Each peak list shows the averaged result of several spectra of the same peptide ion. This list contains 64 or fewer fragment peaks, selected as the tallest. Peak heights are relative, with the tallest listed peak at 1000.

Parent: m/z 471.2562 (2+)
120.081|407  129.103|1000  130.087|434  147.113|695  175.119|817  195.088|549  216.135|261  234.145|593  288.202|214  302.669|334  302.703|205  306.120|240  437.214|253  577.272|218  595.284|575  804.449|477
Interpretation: HGEITGLSK
Reliability: 99%
Modifications: none; Calculated mass: 940.4978 Da; Order taken from the database: E3-I4, T5-G6
Annotation:
120.081|407(?)  129.103|1000(y1-18)  130.087|434(y1-17)  147.113|695(y1)  175.119|817(?)  195.088|549(b2)  216.135|261(y2-18)  234.145|593(y2)  288.202|214(?)  302.669|334(?)  302.703|205(?)  306.120|240(b3-18)  437.214|253(b4)  577.272|218(b6-18)  595.284|575(b6)  804.449|477(y8)

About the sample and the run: Material from Escherichia coli was analysed. Ion dissociation was performed by HCD.